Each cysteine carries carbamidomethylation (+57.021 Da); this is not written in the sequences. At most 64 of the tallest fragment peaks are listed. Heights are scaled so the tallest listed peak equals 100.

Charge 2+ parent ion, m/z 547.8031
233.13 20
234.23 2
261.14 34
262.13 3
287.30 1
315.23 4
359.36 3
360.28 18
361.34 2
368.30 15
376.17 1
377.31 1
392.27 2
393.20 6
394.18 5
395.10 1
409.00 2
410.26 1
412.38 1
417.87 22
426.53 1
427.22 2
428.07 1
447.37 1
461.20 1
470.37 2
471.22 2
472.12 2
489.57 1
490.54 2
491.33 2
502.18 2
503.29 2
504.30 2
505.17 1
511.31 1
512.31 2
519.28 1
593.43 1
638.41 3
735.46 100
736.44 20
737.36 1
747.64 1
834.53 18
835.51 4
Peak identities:
233.13  a2
261.14  b2
359.36  y6-H2O(2+)
360.28  b3
361.34  b3+i
368.30  y6(2+)
417.87  y7(2+)
491.33  y4
638.41  y5
735.46  y6
736.44  y6+i
834.53  y7
835.51  y7+i
Proposed sequence: FIVPFTQSR
Reliability: 0.99
Other contenders: none close
Modifications: none | Monoisotopic mass: 1093.5920 Da | Bonds covered: 4 of 8 | Measured neutral mass: 1093.592 Da

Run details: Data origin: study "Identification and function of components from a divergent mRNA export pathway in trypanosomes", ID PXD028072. Source organism: Trypanosoma cruzi Dm28c. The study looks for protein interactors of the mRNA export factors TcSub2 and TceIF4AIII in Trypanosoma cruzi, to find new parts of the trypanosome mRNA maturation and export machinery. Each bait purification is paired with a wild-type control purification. Experimental condition: strain: Dm28c; treatment: pull-down bait TceIF4AIII. Digestion enzyme: trypsin. Which instrument? LTQ Orbitrap XL ETD. Fragment masses are of low resolution, good to about 0.5 m/z.